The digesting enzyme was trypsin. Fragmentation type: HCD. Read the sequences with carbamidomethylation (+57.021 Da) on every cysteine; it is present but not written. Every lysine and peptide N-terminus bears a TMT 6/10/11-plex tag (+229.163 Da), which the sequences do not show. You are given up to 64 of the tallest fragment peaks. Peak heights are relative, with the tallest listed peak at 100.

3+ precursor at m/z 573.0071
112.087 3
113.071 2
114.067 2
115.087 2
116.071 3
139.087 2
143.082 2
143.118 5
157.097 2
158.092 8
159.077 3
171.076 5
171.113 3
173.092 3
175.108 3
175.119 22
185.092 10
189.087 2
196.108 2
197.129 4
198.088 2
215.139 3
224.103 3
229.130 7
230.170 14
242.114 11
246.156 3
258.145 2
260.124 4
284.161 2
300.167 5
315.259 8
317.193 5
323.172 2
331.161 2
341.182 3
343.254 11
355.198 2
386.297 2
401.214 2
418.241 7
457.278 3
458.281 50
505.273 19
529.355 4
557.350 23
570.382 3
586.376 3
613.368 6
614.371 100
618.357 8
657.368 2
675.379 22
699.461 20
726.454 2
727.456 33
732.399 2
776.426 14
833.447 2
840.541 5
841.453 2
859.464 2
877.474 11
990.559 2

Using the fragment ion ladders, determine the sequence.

Precursor m/z 573.0071 at 3+ works out to 1715.999 Da neutral mass.

y ions read from the C-terminal end; the starting point is water plus a proton (19.018):
y1 175.119: +156.101 = R
y2 246.156: +71.037 = A
y3 317.193: +71.037 = A
y4 418.241: +101.048 = T
y5 505.273: +87.032 = S
y6 618.357: +113.084 = L/I
y7 675.379: +57.022 = G
y8 776.426: +101.047 = T
y9 877.474: +101.048 = T
y10 990.559: +113.085 = L/I
From the last y ion to the whole peptide (MH+): 726.45 = a gap of unknown composition

b ladder from the N-terminus, baseline proton = 1.007:
b1 343.254: +342.247 = L/I with the terminal +229.16
b2 458.281: +115.027 = D
b3 557.350: +99.069 = V
b4 614.371: +57.021 = G
b5 727.456: +113.085 = L/I
b6 840.541: +113.085 = L/I

The peptide matched here is IDVGILTTGLSTAAR; its mass is calculated as 1715.998 Da. Caveat: nothing in these steps tells L from I.

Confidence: confident
Identified fragments:
614.371  b4
458.281  b2
727.456  b5
557.350  b3
175.119  y1
675.379  y7
699.461  a5
505.273  y5
230.170  cleaved tag
776.426  y8
343.254  b1
242.114  internal TTG-H2O
877.474  y9
158.092  y1-NH3
315.259  a1
618.357  y6
229.130  y2-NH3
418.241  y4
143.118  internal GI-CO
317.193  y3
300.167  y3-NH3
171.076  internal ST-H2O
840.541  b6
529.355  a3
260.124  internal TTG
197.129  internal LT-H2O
159.077  internal TG
586.376  a4
246.156  y2
112.087  imm. R-NH3
173.092  internal TA
215.139  internal LT
171.113  internal GI
115.087  internal AA-CO
143.082  internal AA
331.161  internal STAA
990.559  y10
859.464  y9-H2O
189.087  internal ST
157.097  internal VG
657.368  y7-H2O
258.145  internal GLS
401.214  y4-NH3